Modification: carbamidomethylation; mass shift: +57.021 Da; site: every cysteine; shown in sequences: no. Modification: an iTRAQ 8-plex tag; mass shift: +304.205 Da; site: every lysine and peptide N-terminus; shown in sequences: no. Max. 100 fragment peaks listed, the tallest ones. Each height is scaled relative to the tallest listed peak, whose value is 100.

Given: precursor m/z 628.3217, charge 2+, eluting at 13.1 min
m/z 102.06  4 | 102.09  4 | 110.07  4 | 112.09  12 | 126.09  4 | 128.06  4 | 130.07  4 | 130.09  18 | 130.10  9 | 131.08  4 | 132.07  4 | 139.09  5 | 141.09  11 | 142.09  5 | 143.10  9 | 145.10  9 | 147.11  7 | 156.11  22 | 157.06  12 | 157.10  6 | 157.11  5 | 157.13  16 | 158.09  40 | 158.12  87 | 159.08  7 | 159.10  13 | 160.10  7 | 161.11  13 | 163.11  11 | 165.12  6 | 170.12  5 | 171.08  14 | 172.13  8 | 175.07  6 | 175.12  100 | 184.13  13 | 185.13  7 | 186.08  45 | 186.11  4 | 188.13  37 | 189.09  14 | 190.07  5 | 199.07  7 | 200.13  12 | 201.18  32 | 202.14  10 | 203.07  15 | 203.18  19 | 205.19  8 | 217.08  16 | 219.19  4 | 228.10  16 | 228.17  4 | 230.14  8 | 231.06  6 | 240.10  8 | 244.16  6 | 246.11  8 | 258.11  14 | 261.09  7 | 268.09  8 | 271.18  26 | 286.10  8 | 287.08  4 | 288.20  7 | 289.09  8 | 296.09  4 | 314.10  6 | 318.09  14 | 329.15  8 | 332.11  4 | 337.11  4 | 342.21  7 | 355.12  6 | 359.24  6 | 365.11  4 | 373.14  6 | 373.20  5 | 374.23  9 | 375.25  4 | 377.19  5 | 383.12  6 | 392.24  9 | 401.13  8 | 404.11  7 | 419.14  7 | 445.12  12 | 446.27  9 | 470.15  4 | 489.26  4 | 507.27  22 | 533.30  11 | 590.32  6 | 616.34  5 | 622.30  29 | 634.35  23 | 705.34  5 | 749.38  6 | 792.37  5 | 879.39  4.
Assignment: SDDTSSALR (prob. 0.99)
Chemical formula: C43[13C]7H86N15[15N]O21 | Theoretical neutral mass: 1254.6359 Da | Precursor error: -5.6 ppm | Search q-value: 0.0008 | From protein: FAS-associated death domain protein (Fadd, Q8R2E7) | Residues: 190-198 | Measured neutral mass: 1254.629 Da
Peaks accounted for:
mz,ion
175.12,y1
158.09,y1-NH3
622.30,b3
271.18,y2-NH3
634.35,y6
507.27,b2
228.10,internal-SSA-H2O
112.09,Imm-R-NH3
533.30,y5
446.27,y4
392.24,b1
246.11,internal-SSA
288.20,y2
419.14,internal-DDTS
342.21,y3-NH3
749.38,y7
359.24,y3
314.10,internal-DDT-H2O
157.11,y1-H2O
792.37,b5-H2O
705.34,b4-H2O
616.34,y6-H2O
489.26,b2-H2O
332.11,internal-DDT

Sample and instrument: Biological source: Rattus rattus. Sample conditions: material: INS-1E insulinoma cells; strain: INS-1E. The proteins were cleaved with trypsin. The fragmentation method was HCD, and the measurements were made on LTQ Orbitrap Velos.